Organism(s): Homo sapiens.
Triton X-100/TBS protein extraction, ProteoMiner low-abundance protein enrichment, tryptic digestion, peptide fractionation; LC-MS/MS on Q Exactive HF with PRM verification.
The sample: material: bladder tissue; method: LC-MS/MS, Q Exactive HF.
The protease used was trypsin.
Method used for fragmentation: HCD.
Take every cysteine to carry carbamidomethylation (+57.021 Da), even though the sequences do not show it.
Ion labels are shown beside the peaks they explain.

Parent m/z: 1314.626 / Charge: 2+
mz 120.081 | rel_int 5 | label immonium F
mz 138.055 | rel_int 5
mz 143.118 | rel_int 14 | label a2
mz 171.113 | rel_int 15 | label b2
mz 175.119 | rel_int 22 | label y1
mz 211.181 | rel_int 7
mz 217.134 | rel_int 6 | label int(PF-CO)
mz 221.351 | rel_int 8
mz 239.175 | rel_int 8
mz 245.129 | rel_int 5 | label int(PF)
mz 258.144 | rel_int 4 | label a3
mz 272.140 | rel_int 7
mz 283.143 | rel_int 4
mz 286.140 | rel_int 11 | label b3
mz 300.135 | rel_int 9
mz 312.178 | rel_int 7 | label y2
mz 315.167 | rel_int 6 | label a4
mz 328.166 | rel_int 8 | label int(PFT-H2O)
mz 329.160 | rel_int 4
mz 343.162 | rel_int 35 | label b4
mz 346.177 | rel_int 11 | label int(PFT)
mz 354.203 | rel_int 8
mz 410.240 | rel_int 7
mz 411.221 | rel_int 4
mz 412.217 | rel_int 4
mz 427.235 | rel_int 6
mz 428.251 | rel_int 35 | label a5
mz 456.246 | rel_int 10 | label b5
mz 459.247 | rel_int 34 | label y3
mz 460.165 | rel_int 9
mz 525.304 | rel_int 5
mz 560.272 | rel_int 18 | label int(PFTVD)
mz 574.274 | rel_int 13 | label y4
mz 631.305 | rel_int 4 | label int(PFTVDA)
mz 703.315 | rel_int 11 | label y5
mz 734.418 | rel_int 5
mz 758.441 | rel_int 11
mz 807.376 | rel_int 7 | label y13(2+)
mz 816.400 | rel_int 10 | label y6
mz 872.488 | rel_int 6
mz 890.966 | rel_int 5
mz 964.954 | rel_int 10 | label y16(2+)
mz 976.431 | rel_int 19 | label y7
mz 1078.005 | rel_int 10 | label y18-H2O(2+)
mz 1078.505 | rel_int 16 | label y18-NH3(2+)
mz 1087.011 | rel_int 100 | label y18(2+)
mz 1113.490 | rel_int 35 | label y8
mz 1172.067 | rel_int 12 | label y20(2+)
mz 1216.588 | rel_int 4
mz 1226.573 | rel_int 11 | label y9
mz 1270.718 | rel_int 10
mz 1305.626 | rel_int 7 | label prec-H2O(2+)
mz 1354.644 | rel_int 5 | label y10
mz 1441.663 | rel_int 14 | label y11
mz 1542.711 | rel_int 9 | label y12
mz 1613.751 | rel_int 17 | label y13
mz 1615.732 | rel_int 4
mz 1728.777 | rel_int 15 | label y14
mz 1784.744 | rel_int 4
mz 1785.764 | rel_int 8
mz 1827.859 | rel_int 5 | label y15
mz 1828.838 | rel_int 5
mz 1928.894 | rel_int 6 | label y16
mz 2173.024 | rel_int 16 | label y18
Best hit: GLDGIPFTVDATSQIHCIEDFHR - very high, 99%
Formula: C115H174N32O37S; Theoretical neutral mass: 2627.2438 Da; Intensity explained: 79%; Protein's organism: Homo sapiens; Order not shown by the fragments: G1-L2, P6-F7